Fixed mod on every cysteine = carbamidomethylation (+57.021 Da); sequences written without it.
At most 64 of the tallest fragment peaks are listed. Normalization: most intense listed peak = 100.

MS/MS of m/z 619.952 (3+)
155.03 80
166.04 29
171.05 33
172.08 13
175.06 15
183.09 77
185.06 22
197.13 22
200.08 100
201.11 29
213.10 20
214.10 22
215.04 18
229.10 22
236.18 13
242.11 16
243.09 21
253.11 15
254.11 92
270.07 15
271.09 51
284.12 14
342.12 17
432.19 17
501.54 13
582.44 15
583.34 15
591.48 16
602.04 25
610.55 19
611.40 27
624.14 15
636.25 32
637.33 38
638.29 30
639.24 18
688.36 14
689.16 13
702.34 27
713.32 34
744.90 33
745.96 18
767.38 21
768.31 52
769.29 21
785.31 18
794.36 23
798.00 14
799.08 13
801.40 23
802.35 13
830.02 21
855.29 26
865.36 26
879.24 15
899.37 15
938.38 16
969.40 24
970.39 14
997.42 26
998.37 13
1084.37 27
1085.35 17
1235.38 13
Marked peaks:
* 155.03 = y(1)
* 185.06 = y(3)²⁺
* 200.08 = b(2)
* 236.18 = y(2)-H2O
* 243.09 = a(3)
* 253.11 = b(3)-H2O
* 254.11 = y(2)
* 271.09 = b(3)
* 501.54 = y(8)²⁺
* 688.36 = y(11)²⁺
* 702.34 = y(6)
* 713.32 = a(7)
* 744.90 = y(12)²⁺
* 830.02 = y(14)²⁺
* 865.36 = y(7)
Match: AQAVLEEDHYGM[+15.9949]EDVK[+8.0142]
Match confidence: 99%
Modified residues: oxidation on M12 and a heavy SILAC label on K16
Monoisotopic mass: 1856.8342 Da
Share of listed intensity explained: 35%
Bonds covered: 10 of 15
Source protein: Lon protease homolog, mitochondrial (LONP1, P36776)
Position in protein: 483-498
Precursor neutral mass: 1856.834 Da

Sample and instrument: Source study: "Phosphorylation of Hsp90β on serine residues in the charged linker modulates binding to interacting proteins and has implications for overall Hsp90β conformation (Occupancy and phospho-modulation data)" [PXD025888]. Biological source: Homo sapiens. MS used: Orbitrap Fusion. Fragments were measured at unit resolution, so match them within 0.5 m/z.